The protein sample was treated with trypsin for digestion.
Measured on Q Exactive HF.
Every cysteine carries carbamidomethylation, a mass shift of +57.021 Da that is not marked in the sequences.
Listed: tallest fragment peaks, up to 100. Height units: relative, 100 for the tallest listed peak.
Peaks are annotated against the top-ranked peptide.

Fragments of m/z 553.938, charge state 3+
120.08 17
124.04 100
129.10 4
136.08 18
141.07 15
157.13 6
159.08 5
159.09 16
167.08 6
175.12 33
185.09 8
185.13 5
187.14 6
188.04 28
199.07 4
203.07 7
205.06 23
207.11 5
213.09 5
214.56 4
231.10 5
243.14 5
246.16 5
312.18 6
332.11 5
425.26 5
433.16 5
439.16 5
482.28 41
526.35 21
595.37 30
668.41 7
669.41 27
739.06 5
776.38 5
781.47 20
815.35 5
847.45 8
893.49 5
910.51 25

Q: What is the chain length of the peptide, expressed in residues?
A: A total of 15 residues.

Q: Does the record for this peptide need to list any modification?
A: Yes. To report: oxidation on M2.

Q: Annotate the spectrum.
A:
141.07 → b2-CH4SO
175.12 → y1
205.06 → b2
312.18 → y2
332.11 → internal-SDE
425.26 → y3
433.16 → internal-SDET
482.28 → y4
595.37 → y5
781.47 → y7
815.35 → b8-CH4SO
893.49 → y8-NH3
910.51 → y8

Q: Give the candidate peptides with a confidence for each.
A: GM[Oxidation]SDETIESVLGLHR - very strong, 99%

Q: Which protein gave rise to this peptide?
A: Helix-turn-helix domain-containing protein (NMQ05_12465, A0ACD4B2Q4, Microbacterium maritypicum), residues 107 to 121.

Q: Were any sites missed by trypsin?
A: Count: 0.